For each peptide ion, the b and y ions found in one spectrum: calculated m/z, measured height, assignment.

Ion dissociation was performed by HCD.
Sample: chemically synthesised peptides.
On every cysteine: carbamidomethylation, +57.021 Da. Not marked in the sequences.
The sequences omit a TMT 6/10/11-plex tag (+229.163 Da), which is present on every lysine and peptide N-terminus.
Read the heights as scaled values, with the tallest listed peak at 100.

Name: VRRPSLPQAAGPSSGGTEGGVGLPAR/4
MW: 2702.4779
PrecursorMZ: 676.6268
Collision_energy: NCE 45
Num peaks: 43
172.11 5 y3 2+
175.12 50 y1
246.16 6 y2
321.22 2 b3 2+
329.24 5 b1
343.21 61 y3
345.89 2 b7 3+
388.58 9 b8 3+
412.26 9 b9 3+
413.27 1 b5 2+
435.94 7 b10 3+
454.94 13 b11 3+
456.29 13 y4
469.81 4 b6 2+
485.34 6 b2
487.29 1 b12 3+
513.31 100 y5
516.31 2 b13 3+
518.33 6 b7 2+
564.32 1 b15 3+
582.36 27 b8 2+
612.38 16 y6
617.88 31 b9 2+
641.44 4 b3
653.40 27 b10 2+
669.40 30 y7
681.91 89 b11 2+
726.43 88 y8
730.44 4 b12 2+
773.95 12 b13 2+
817.47 6 b14 2+
845.98 13 b15 2+
855.47 24 y9
874.49 12 b16 2+
938.61 2 b6
956.52 5 y10
989.54 3 b18 2+
1013.54 4 y11
1018.05 2 b19 2+
1046.56 2 b20 2+
1070.56 5 y12
1157.59 3 y13
1244.62 2 y14

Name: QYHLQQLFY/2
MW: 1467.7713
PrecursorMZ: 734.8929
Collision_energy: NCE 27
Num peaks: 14
329.15 5 y2
358.23 2 b1
386.22 3 b4 2+
450.25 22 b5 2+
514.28 100 b6 2+
521.29 4 b2
570.29 2 y4
570.82 78 b7 2+
644.36 22 b8 2+
658.35 14 b3
771.44 14 b4
899.49 12 b5
1027.55 5 b6
1140.64 3 b7

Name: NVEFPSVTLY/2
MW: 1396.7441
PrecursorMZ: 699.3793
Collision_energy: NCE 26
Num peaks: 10
182.08 5 y1
295.17 14 y2
396.21 5 y3
572.32 17 b3
679.37 4 y6
719.39 100 b4
903.48 23 b6
1002.55 31 b7
1103.59 39 b8
1216.68 3 b9

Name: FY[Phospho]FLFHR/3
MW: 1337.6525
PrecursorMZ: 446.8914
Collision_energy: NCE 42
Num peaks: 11
156.59 11 y2 2+
175.12 69 y1
230.13 4 y3 2+
312.18 40 y2
377.24 100 b1
459.25 48 y3
572.33 12 y4
620.27 63 b2
719.40 2 y5
767.34 11 b3
880.42 1 b4

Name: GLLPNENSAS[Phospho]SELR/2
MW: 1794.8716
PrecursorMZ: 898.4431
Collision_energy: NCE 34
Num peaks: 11
175.12 52 y1
287.19 28 b1
288.20 40 y2
400.28 100 b2
417.25 4 y3
504.28 12 y4
513.36 98 b3
724.46 7 b5
853.50 9 b6
967.54 8 b7
1054.57 5 b8

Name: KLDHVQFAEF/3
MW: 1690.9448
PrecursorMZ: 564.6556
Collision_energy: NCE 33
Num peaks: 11
166.09 29 y1
295.13 3 y2
408.27 54 b3 2+
476.80 100 b4 2+
526.34 82 b5 2+
590.37 92 b6 2+
663.90 28 b7 2+
699.42 19 b8 2+
763.94 9 b9 2+
815.54 5 b3
952.60 1 b4

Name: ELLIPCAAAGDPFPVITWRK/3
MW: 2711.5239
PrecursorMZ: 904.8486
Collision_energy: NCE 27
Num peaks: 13
359.21 2 b1
472.30 4 b2
564.86 4 y7 2+
585.38 13 b3
686.92 100 y9 2+
698.46 41 b4
772.94 2 y11 2+
808.46 2 y12 2+
1008.04 35 y16 2+
1064.58 4 y17 2+
1128.71 2 y7
1340.71 13 b11
1372.83 2 y9

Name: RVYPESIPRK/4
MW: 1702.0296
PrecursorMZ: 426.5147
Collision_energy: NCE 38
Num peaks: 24
193.64 30 b1 2+
243.17 6 b2 2+
248.18 1 y4 3+
315.22 9 y3 2+
324.71 25 b3 2+
352.55 9 y7 3+
371.76 4 y4 2+
373.23 8 b4 2+
376.28 35 y1
386.27 6 b1
415.28 50 y5 2+
437.75 61 b5 2+
443.26 8 b9 3+
479.80 29 y6 2+
481.27 68 b6 2+
485.34 2 b2
528.32 100 y7 2+
537.81 11 b7 2+
609.86 13 y8 2+
629.43 2 y3
648.40 2 b3
659.39 5 y9 2+
874.50 3 b5
961.53 7 b6